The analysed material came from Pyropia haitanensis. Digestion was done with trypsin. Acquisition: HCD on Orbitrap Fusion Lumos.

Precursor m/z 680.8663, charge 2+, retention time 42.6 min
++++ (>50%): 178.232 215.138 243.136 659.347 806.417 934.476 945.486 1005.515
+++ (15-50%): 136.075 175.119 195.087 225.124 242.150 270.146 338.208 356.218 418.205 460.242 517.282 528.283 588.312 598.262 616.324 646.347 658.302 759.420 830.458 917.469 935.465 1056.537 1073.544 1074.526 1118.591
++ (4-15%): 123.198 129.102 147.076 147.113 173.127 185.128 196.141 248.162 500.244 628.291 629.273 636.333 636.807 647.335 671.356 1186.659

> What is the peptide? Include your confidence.
ELLAQFAAVNER
Estimated confidence: 99%

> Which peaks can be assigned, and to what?
175.119 -> y1, 185.128 -> int LA, 215.138 -> a2, 225.124 -> b2-18, 242.150 -> int AAV, 243.136 -> b2, 338.208 -> b3-18, 356.218 -> b3, 418.205 -> y3, 500.244 -> y4-17, 588.312 -> y5, 659.347 -> y6, 806.417 -> y7, 934.476 -> y8, 1005.515 -> y9, 1118.591 -> y10

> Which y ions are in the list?
y1, y3, y5, y6, y7, y8, y9 and y10.